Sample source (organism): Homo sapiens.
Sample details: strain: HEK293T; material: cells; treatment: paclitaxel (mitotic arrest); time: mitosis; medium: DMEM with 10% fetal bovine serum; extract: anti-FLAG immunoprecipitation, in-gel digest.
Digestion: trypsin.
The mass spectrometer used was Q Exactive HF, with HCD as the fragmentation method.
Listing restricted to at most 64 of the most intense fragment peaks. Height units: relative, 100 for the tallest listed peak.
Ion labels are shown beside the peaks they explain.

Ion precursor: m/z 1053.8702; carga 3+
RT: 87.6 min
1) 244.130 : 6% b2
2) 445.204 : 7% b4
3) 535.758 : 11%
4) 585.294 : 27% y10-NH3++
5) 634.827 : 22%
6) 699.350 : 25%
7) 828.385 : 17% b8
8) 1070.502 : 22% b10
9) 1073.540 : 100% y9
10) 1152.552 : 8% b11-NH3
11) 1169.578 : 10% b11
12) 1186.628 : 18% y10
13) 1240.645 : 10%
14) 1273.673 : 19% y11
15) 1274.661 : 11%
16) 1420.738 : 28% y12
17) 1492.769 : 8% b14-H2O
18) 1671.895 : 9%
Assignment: (cam)-VSNSPSQAIEVVELASAFSLPIC(cam)EGLTQR, very low
Measured neutral mass: 3158.589 Da